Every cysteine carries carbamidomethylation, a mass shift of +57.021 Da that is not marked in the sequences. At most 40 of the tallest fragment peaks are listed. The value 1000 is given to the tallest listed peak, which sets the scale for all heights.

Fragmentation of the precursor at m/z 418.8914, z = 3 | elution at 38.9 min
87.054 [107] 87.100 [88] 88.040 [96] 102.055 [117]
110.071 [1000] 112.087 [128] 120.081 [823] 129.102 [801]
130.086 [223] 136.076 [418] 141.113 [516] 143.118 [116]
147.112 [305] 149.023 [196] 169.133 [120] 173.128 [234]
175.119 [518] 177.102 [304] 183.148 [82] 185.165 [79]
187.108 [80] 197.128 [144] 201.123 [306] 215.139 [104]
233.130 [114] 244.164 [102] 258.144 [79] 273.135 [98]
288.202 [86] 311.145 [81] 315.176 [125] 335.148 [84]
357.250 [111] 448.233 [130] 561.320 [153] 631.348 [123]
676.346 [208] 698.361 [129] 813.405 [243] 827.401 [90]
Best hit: AKELHDLICR, very strong, 98%
PTMs: only the fixed ones
Calculated monoisotopic mass: 1253.6550 Da
Precursor mass error: -2.1 ppm
Stretches of unproven order: A1-L4
Fragment assignments:
87.054 [107][unassigned] 87.100 [88][unassigned] 88.040 [96][imm. D] 102.055 [117][imm. E]
110.071 [1000][imm. H] 112.087 [128][imm. R-NH3] 120.081 [823][unassigned] 129.102 [801][unassigned]
130.086 [223][unassigned] 136.076 [418][unassigned] 141.113 [516][unassigned] 143.118 [116][unassigned]
147.112 [305][unassigned] 149.023 [196][unassigned] 169.133 [120][unassigned] 173.128 [234][unassigned]
175.119 [518][y1] 177.102 [304][unassigned] 183.148 [82][unassigned] 185.165 [79][unassigned]
187.108 [80][unassigned] 197.128 [144][unassigned] 201.123 [306][unassigned] 215.139 [104][unassigned]
233.130 [114][unassigned] 244.164 [102][unassigned] 258.144 [79][unassigned] 273.135 [98][unassigned]
288.202 [86][unassigned] 311.145 [81][unassigned] 315.176 [125][unassigned] 335.148 [84][y2]
357.250 [111][unassigned] 448.233 [130][y3] 561.320 [153][y4] 631.348 [123][unassigned]
676.346 [208][y5] 698.361 [129][unassigned] 813.405 [243][y6] 827.401 [90][unassigned]

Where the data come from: Source species: Schistosoma mansoni. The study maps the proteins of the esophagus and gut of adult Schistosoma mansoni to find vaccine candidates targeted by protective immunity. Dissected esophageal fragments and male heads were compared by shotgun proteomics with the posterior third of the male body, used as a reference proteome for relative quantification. The sample: material: male posterior third (back end); time: adult, 45 days after mouse infection; sex: male. The enzyme used for digestion was trypsin.